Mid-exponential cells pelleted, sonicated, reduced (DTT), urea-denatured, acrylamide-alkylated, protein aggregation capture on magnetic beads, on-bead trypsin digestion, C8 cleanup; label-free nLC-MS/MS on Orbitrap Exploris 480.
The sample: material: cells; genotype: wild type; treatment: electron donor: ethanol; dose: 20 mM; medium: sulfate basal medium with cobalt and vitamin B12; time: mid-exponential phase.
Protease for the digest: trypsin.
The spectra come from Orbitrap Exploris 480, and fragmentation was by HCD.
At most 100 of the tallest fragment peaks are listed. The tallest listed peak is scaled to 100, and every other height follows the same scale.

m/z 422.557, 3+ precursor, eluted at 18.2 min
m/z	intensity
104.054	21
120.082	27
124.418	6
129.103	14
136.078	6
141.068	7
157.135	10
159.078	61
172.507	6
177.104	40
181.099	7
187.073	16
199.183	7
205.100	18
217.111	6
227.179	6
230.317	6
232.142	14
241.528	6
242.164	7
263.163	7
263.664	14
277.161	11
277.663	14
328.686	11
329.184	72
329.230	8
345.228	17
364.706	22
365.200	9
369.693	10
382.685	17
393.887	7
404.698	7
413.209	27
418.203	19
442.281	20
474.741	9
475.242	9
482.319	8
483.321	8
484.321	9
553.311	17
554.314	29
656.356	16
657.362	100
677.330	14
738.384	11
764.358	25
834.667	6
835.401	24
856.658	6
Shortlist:
#1 GFLLASGDDSRK: 90%
Molecular formula: C54H88N16O19; Monoisotopic mass: 1264.6412 Da; Share of listed intensity explained: 31%; Bonds covered: 4 of 11; Protein match: Peptide chain release factor 2 (prfB, A0A4P6HL41); Neutral mass: 1264.649 Da; Order not fixed by the main ion series: G1-F2, G7-K12
Assigned peaks:
120.082: immonium F
129.103: y1-H2O
177.104: a2
205.100: b2
329.184: internal-LASG
382.685: y7²⁺
418.203: y8²⁺
677.330: y6
764.358: y7
835.401: y8